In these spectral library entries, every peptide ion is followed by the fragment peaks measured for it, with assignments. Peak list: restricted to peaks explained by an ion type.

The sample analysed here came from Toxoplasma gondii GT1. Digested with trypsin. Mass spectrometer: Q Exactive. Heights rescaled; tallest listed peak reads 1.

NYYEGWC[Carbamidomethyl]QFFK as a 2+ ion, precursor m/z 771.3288
120.081(0.33) <Imm-F>
129.102(0.17) <y1-H2O>
136.075(0.82) <Imm-Y>
147.112(0.14) <y1>
159.091(0.44) <Imm-W>
250.118(1.00) <a2>
278.113(0.27) <b2>
289.097(0.10) <internal-C[Carbamidomethyl]Q>
294.179(0.10) <y2>
441.176(0.24) <b3>
441.249(0.10) <y3>
569.307(0.09) <y4>
729.339(0.21) <y5>
915.417(0.11) <y6>
972.437(0.51) <y7>
1083.459(0.08) <y8-H2O>
1101.477(0.33) <y8>
1264.542(0.36) <y9>
Estimated confidence: confident, 99%